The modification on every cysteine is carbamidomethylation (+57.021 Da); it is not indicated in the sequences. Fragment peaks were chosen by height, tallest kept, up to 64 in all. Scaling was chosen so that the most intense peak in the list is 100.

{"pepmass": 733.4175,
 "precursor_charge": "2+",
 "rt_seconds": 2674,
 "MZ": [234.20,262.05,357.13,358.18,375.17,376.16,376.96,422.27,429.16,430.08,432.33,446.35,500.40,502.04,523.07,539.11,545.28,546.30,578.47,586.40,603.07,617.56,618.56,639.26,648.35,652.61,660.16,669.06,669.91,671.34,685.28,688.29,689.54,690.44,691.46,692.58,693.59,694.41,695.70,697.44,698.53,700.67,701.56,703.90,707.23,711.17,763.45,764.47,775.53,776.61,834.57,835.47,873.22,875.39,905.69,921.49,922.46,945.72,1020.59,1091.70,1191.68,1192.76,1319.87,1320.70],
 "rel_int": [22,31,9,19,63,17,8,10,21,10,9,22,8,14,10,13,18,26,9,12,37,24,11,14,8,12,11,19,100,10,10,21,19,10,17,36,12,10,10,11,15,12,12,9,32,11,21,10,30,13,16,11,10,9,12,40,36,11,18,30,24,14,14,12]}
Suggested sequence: NFIAVSAANRFKK
Confidence in the match: confident
Mods: none; Monoisotopic mass: 1464.8201 Da; Precursor mass error: +0.2 ppm; Explained intensity: 46%; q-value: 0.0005; Protein match: Myosin light chain kinase 2, skeletal/cardiac muscle (MYLK2, Q9H1R3); Residues: 572-584; Precursor neutral mass: 1464.820 Da; Residues whose order the peaks leave open: N1-F2
Peak annotations:
- a2, 234.20
- b2, 262.05
- b3-H2O, 357.13
- b3-NH3, 358.18
- b3, 375.17
- b3 M+1, 376.16
- y3, 422.27
- b4-NH3, 429.16
- b4, 446.35
- b5, 545.28
- y10^2+, 546.30
- y4, 578.47
- y11^2+, 603.07
- b7-H2O, 685.28
- y5, 692.58
- y5 M+1, 693.59
- y6, 763.45
- y6 M+1, 764.47
- y7, 834.57
- y8, 921.49
- y9, 1020.59
- y10, 1091.70
- b11, 1191.68
- b11 M+1, 1192.76

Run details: Sample source (organism): Homo sapiens. Nuclear extracts of about 2x10^8 38HK cells; tandem affinity purification on IgG Sepharose, TEV cleavage, then calmodulin Sepharose elution; LC-MS/MS on an LTQ Orbitrap Elite, three injections per sample. The proteins had been digested by trypsin. Instrument: LTQ Orbitrap Elite, CID. Fragments were measured at unit resolution, so match them within 0.5 m/z.